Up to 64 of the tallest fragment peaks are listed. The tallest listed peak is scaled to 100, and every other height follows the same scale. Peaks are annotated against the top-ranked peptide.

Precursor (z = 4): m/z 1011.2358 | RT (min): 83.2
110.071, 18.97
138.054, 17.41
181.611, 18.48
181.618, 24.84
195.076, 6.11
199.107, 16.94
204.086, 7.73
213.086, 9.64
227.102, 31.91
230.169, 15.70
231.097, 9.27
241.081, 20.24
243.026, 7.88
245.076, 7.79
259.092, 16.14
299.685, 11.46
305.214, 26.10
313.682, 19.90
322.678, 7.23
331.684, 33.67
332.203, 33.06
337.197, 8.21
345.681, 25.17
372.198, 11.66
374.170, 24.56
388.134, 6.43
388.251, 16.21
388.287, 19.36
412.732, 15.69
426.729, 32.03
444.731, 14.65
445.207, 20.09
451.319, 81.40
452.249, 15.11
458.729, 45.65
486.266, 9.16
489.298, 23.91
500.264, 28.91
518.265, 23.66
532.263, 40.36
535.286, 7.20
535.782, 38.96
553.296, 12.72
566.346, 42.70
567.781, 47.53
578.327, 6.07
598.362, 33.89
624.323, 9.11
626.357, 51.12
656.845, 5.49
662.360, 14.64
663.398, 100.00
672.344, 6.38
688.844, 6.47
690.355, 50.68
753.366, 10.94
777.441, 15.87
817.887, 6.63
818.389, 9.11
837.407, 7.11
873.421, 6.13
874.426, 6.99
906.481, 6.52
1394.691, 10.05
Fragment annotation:
y1	451.319
y2	566.346
y3	663.398
y3 2+	332.203
y4	777.441
y5	906.481
y6 2+	518.265
b1	452.249
b2	553.296
b3	690.355
b3 2+	345.681
b5 2+	458.729
b6 2+	532.263
b7 2+	567.781
b8 2+	624.323
b9 2+	688.844
b10 2+	753.366
b11 2+	817.887
b12 2+	874.426
y12-H2O 2+	873.421
b2-CH4SO	489.298
b2-H2O	535.286
b3-CH4SO	626.357
b3-H2O	672.344
a3	662.360
int(PE-CO)	199.107
int(PD)	213.086
int(PE)	227.102
int(EE-CO)	231.097
int(EE-H2O)	241.081
int(DE)	245.076
int(EE)	259.092
int(PEF)	374.170
int(EEE)	388.134
int(PEFA)	445.207
imm. H	110.071
whole tag	305.214
b11 2+ M+1	818.389
Putative peptide: (+304.21)-M(+15.99)THPEFAIEEELPRT(+79.97)PLLDEEEEENPDK(+304.21) - 0.99
Precursor error: +1.0 ppm | Explained intensity: 68% | Backbone bonds with an ion: 17 of 27 | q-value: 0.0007 | From protein: Plasma membrane calcium-transporting ATPase 4 (ATP2B4, P23634) | Residues: 1167-1194 | Measured neutral mass: 4040.914 Da

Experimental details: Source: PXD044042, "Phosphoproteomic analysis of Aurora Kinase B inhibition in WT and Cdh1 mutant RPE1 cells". Sampled organism(s): Homo sapiens. Sample conditions: strain: RPE1; material: cells; tmt mix: wild type and Cdh1 mutant, barasertib and untreated. Enzyme used for proteolysis: trypsin. Spectra were recorded on Orbitrap Eclipse using HCD fragmentation.